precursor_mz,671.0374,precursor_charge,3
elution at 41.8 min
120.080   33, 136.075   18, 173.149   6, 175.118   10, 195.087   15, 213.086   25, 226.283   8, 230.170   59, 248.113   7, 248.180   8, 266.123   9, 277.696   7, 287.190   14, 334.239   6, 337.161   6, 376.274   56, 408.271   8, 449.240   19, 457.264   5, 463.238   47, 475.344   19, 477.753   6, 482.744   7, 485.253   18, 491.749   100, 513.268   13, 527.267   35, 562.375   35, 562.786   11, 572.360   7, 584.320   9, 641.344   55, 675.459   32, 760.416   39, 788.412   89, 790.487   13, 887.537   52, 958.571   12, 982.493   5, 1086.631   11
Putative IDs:
1) (tmt)-GS(-h2o)EVGFHGAAPDISVK(tmt) | leaning
2) (tmt)-GSE(-h2o)VGFHGAAPDISVK(tmt) | doubtful
The doubt is over which residue is modified.
Source protein: Neuroblast differentiation-associated protein AHNAK (AHNAK, Q09666) | Residues: 5529-5544 | Organism: Homo sapiens
Peak labels (top candidate):
120.080   33 (imm. F), 136.075   18 (?), 173.149   6 (?), 175.118   10 (?), 195.087   15 (internal HG), 213.086   25 (internal PD), 226.283   8 (?), 230.170   59 (whole tag), 248.113   7 (?), 248.180   8 (?), 266.123   9 (internal HGA), 277.696   7 (?), 287.190   14 (b1), 334.239   6 (?), 337.161   6 (internal HGAA), 376.274   56 (y1), 408.271   8 (?), 449.240   19 (?), 457.264   5 (a3), 463.238   47 (b7^2+), 475.344   19 (y2), 477.753   6 (?), 482.744   7 (b8-H2O^2+), 485.253   18 (b3), 491.749   100 (b8^2+), 513.268   13 (?), 527.267   35 (b9^2+), 562.375   35 (y3), 562.786   11 (b10^2+), 572.360   7 (?), 584.320   9 (b4), 641.344   55 (b5), 675.459   32 (y4), 760.416   39 (a6), 788.412   89 (b6), 790.487   13 (y5), 887.537   52 (y6), 958.571   12 (y7), 982.493   5 (b8), 1086.631   11 (y9)

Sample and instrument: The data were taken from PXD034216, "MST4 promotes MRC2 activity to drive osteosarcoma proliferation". Sample source (organism): Homo sapiens. Experimental condition: strain: SaOS-2; material: osteosarcoma cells; tmt mix: MST4 overexpression and empty vector control, three replicates each. Protein digestion was performed with trypsin. These are HCD spectra acquired on Orbitrap Fusion.